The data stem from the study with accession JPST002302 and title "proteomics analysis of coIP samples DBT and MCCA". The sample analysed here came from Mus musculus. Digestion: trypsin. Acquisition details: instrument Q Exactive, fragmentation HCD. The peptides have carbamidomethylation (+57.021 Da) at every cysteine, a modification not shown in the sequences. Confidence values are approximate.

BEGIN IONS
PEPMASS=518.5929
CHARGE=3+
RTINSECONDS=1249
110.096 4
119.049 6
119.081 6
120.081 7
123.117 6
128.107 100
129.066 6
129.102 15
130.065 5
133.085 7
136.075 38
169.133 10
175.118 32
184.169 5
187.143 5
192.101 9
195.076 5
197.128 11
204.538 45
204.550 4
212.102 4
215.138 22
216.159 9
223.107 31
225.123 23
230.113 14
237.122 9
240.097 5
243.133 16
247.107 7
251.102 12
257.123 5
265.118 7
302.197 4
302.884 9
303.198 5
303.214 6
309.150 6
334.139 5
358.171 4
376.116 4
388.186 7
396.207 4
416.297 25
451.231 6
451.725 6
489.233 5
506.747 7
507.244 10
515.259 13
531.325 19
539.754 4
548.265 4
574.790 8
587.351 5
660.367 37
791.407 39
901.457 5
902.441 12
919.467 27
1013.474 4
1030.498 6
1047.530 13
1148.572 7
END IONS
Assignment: (+42.01)-LSYTQQMEDLKR
Probability correct: 0.85
Lower-ranked matches: other, 0.15
Modified residues: acetylation on the N-terminus; Elemental formula: C66H108N18O23S; Calculated monoisotopic mass: 1552.7555 Da; Precursor error: +0.9 ppm; Cleavages seen: 10 of 11; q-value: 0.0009; Taxon: Mus musculus; Residues the ladder does not order: L1-S2
Annotation:
- 128.107: a1
- 136.075: imm Y
- 175.118: y1
- 212.102: internal TQ-H2O
- 215.138: a2
- 223.107: internal SY-CO
- 225.123: b2-H2O
- 230.113: internal TQ
- 237.122: internal YT-CO
- 243.133: b2
- 247.107: internal YT-H2O
- 251.102: internal SY
- 257.123: internal QQ
- 265.118: internal YT
- 303.214: y2
- 358.171: internal TQQ
- 376.116: internal MED
- 388.186: b3-H2O
- 396.207: y6++
- 416.297: y3
- 451.231: y7-H2O++
- 451.725: y7-NH3++
- 489.233: b4-H2O
- 507.244: b4
- 515.259: y8-H2O++
- 531.325: y4
- 574.790: y9++
- 660.367: y5
- 791.407: y6
- 901.457: y7-H2O
- 902.441: y7-NH3
- 919.467: y7
- 1030.498: y8-NH3
- 1047.530: y8
- 1148.572: y9